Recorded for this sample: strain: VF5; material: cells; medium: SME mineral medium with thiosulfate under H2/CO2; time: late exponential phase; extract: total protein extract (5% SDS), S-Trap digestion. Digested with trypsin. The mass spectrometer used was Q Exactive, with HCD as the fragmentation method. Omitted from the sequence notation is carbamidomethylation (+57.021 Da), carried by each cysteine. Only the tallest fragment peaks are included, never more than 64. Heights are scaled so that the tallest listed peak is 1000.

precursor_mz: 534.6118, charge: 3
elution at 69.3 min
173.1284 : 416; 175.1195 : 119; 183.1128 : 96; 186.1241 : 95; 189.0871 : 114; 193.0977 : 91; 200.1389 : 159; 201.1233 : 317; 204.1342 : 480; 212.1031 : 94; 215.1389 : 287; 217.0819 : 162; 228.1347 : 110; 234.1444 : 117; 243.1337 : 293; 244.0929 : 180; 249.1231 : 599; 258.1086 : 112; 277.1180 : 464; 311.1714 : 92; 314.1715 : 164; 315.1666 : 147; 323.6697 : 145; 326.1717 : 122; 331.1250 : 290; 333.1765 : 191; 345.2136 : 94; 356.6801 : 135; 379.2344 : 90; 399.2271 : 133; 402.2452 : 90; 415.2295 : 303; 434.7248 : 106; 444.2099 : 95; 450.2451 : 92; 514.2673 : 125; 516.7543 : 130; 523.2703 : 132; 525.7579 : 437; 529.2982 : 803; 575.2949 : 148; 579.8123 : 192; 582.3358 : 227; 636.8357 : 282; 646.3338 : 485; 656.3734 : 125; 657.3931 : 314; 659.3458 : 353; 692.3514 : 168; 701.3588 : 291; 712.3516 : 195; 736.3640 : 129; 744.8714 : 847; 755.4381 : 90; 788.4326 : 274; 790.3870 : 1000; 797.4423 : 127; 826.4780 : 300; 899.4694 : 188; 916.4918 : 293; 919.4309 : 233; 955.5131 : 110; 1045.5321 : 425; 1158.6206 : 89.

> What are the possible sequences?
LSENLEQMKPVEGK
Reliability: firm
Lower-ranked matches: none found

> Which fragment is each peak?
[(204.1342, "y2"), (333.1765, "y3"), (529.2982, "y5"), (657.3931, "y6"), (788.4326, "y7"), (916.4918, "y8"), (1045.5321, "y9"), (523.2703, "y9 2+"), (1158.6206, "y10"), (579.8123, "y10 2+"), (636.8357, "y11 2+"), (701.3588, "y12 2+"), (744.8714, "y13 2+"), (201.1233, "b2"), (444.2099, "b4"), (186.1241, "y2-H2O"), (315.1666, "y3-H2O"), (899.4694, "y8-NH3"), (514.2673, "y9-H2O 2+"), (692.3514, "y12-H2O 2+"), (736.3640, "y13-NH3 2+"), (183.1128, "b2-H2O"), (173.1284, "a2"), (189.0871, "int. SE-CO"), (200.1389, "int. NL-CO"), (215.1389, "int. LE-CO"), (217.0819, "int. SE"), (228.1347, "int. NL"), (243.1337, "int. LE"), (244.0929, "int. EN"), (258.1086, "int. EQ"), (326.1717, "int. PVE"), (331.1250, "int. SEN")]

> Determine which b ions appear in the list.
b2 and b4.

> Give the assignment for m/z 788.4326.
m/z 788.4326 is labelled y7, which refers to the last 7 residues (MKPVEGK), charge 1+.